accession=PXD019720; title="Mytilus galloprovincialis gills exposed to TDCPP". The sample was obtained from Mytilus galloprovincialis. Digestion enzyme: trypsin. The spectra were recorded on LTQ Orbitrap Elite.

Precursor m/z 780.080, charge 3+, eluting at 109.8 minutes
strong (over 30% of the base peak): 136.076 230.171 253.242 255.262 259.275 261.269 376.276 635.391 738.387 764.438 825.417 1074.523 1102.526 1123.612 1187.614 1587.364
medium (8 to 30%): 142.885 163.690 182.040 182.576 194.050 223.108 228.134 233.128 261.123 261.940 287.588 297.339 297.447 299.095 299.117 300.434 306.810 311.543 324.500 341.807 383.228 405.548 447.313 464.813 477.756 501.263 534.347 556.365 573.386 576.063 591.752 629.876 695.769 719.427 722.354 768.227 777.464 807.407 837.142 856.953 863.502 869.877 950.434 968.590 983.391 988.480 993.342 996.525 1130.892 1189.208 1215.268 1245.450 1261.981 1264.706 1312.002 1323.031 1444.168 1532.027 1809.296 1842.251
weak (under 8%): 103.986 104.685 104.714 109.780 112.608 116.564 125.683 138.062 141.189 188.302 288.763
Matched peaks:
  376.28 y1 +K[TMT6plex]
  447.31 y2 +A
  534.35 y3 +S
  635.39 y4 +T
  764.44 y5 +E
  863.50 y6 +V
  1123.61 y8 +PY
  738.39 b7
  825.42 b8 +S
  988.48 b9 +Y
  1102.53 b10 +N
  807.41 b8-H2O
  136.08 Y immonium
  230.17 tag ion
Best hit: QARPVADSYNIPYVETSAK[TMT6plex], probability 99%
PTMs: a TMT 6/10/11-plex tag on K19
Matched intensity: 30%
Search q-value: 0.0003
Precursor neutral mass: 2337.218 Da